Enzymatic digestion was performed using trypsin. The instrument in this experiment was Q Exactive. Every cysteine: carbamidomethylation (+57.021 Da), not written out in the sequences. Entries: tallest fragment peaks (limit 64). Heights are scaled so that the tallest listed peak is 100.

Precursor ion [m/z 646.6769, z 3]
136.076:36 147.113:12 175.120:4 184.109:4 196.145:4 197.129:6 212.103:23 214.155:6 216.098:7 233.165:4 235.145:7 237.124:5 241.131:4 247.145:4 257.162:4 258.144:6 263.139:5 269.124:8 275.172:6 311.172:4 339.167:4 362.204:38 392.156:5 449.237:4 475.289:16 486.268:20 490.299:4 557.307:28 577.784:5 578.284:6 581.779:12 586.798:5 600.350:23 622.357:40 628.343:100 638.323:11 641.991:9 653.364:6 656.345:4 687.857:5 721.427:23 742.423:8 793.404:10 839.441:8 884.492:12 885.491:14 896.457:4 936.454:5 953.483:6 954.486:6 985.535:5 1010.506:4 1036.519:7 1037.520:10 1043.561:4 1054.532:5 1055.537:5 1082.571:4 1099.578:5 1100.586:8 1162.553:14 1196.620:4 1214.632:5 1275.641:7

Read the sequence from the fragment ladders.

The precursor has m/z 646.6769 and charge 3+, which gives a neutral mass of 1937.009 Da.

y series | from C-terminus | start H2O + H+ (19.018):
y1 147.113: +128.095 = K
y2 275.172: +128.059 = Q
y3 362.204: +87.032 = S
y4 475.289: +113.085 = L/I
y5 622.357: +147.068 = F
y6 721.427: +99.070 = V
y7 884.492: +163.065 = Y
y8 985.535: +101.043 = T
y? 1099.578: +114.043 = a gap consistent with N, or G + G
Difference between MH+ and the last y ion: 838.44 = an unresolved gap

Here is the b series, read from the N-terminus and starting from a proton (1.007):
b? 486.268: +485.261 = an unresolved gap
b? 557.307: +71.039 = A
b? 628.343: +71.036 = A
b? 839.441: +211.098 = a gap that fits N + P (order open)
b? 896.457: +57.016 = G
b? 953.483: +57.026 = G
b? 1054.532: +101.049 = T

Result: [485.261 Da]AA[211.098 Da]GGTYVFLSQK, incomplete where a mass is shown. Each L may be isoleucine.

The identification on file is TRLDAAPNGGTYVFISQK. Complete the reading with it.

TRLD weighs 485.260, for the gap of 485.261.
PN weighs 211.096, for the gap of 211.098.
Peptide mass: 1937.001 Da (calculated).

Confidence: firm
Marked peaks:
m/z 136.076: Imm-Y
m/z 147.113: y1+
m/z 184.109: int. PN-CO
m/z 212.103: int. PN
m/z 216.098: int. SQ
m/z 235.145: int. YV-CO
m/z 241.131: b2-NH3+
m/z 247.145: int. VF
m/z 257.162: y2-H2O+
m/z 258.144: y2-NH3+
m/z 263.139: int. YV
m/z 269.124: int. PNG
m/z 275.172: y2+
m/z 362.204: y3+
m/z 475.289: y4+
m/z 486.268: b4+
m/z 557.307: b5+
m/z 600.350: a6+
m/z 622.357: y5+
m/z 628.343: b6+
m/z 721.427: y6+
m/z 839.441: b8+
m/z 884.492: y7+
m/z 896.457: b9+
m/z 936.454: b10-NH3+
m/z 953.483: b10+
m/z 954.486: b10+ isotope
m/z 985.535: y8+
m/z 1036.519: b11-H2O+
m/z 1054.532: b11+
m/z 1055.537: b11+ isotope
m/z 1099.578: y10+